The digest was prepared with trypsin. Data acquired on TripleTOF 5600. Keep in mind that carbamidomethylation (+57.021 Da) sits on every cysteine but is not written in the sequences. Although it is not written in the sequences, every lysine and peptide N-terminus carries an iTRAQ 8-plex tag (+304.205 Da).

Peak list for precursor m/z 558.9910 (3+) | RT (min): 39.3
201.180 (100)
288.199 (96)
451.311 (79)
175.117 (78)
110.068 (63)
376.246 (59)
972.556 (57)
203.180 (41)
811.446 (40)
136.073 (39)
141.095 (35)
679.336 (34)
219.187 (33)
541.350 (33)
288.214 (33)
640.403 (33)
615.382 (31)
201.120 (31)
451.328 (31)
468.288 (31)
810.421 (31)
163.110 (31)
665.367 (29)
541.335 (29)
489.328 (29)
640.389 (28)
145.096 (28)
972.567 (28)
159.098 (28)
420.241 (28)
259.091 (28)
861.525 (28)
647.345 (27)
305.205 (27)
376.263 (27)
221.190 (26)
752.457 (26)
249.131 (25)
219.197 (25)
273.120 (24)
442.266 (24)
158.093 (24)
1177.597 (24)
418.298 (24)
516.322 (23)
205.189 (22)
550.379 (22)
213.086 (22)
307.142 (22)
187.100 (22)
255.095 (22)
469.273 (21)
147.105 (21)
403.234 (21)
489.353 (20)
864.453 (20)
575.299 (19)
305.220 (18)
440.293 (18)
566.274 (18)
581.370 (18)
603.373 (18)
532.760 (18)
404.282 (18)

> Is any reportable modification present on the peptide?
The answer is no.

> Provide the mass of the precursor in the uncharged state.
The neutral mass is 1673.951 Da, from (m/z − 1.00728) × 3.

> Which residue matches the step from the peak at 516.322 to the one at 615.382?
Subtraction gives 99.060, which matches the residue mass of valine (V) (99.068).

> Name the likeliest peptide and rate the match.
YLNDLHVLDLR
Match probability: 0.99

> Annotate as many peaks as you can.
175.117 → y1 +R
288.199 → y2 +L
403.234 → y3 +D
516.322 → y4 +L
615.382 → y5 +V
581.370 → b2 +YL
810.421 → b4 +ND
158.093 → y1-NH3
136.073 → imm Y

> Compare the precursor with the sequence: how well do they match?
The error is +6.2 ppm relative to the theoretical m/z of 558.9875.